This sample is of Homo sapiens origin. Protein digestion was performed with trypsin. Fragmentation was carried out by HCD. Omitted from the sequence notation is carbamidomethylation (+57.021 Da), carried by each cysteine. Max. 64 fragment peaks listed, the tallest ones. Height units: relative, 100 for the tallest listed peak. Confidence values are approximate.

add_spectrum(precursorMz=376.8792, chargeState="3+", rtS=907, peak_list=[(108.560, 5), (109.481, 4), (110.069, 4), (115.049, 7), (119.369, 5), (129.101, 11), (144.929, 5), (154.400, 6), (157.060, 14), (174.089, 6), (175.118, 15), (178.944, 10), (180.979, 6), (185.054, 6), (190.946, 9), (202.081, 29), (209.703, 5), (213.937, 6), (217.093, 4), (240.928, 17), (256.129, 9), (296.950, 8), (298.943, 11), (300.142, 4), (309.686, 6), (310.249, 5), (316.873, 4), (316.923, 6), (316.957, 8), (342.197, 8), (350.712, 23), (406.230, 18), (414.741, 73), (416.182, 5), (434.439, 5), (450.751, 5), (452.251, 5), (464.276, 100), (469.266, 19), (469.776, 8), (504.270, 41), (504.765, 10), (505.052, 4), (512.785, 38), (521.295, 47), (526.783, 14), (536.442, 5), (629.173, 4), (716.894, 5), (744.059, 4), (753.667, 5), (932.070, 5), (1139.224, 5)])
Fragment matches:
m/z 174.089: a2
m/z 175.118: y1
m/z 185.054: b2-17
m/z 202.081: b2
m/z 342.197: y5-17^2+
m/z 350.712: y5^2+
m/z 406.230: y6-17^2+
m/z 414.741: y6^2+
m/z 464.276: y7^2+
m/z 512.785: y8-17^2+
m/z 521.295: y8^2+
Rank 1: SNVQRQQIR - 0.99
PTMs: none
Chemical formula: C45H81N19O15
Theoretical neutral mass: 1127.6160 Da
Error: -0.2 ppm
Explained intensity: 53%
Bond coverage: 5 of 8
Source protein: Annexin A6 (ANXA6, P08133)
Location: 394-402
Taxon: Homo sapiens
Precursor neutral mass: 1127.616 Da